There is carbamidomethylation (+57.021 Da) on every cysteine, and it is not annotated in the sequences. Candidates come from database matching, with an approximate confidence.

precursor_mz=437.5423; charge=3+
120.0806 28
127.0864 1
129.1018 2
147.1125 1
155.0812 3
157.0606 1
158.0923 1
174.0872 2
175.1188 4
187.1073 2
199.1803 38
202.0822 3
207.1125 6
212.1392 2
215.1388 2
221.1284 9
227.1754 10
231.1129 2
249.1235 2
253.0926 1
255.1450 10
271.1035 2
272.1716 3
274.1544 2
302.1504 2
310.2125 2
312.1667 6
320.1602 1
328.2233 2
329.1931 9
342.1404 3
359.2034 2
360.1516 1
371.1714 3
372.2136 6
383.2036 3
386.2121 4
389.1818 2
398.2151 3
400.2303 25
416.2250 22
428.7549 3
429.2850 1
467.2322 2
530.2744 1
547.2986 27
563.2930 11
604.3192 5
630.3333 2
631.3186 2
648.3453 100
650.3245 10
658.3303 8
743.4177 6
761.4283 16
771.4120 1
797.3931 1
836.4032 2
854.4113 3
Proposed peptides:
1. NSSAPGFSFGSPR (prob. 99%)
Mods: none | Matched intensity: 27% | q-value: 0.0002 | Source protein: NAD(P)-binding domain-containing protein (KIW84_075688, A0A9D4ZZT6) | Precursor neutral mass: 1309.605 Da | Residues whose order the peaks leave open: N1-S2, S3-A4
Marked peaks: y1 175.1188; y2 272.1716; y3 359.2034; y4 416.2250; y5 563.2930; y6 650.3245; y7 797.3931; y8 854.4113; b2 202.0822; b4 360.1516; y1-NH3 158.0923; y2-NH3 255.1450; y4-H2O 398.2151; y8-H2O 836.4032; y9-H2O²⁺ 467.2322; b3-H2O 271.1035; b4-H2O 342.1404; a2 174.0872; int. PGF 302.1504; int. PGFS 389.1818; Imm-F 120.0806
Likely co-fragmented peptide: LLTFAGPR (2+), giving b2 227.1754; b3 328.2233; y3 329.1931; y4 400.2303; y5 547.2986; y6 648.3453; y7 761.4283

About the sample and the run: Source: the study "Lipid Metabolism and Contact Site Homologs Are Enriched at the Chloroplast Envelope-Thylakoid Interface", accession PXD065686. Species: Lathyrus oleraceus. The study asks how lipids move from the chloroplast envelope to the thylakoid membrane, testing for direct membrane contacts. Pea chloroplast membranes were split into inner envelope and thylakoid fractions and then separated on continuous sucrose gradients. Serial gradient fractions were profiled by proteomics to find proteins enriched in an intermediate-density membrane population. Experimental condition: material: chloroplast membrane fraction; extract: sucrose gradient membrane fraction, in-gel tryptic digest. The digesting enzyme was trypsin. Acquired on Orbitrap Eclipse.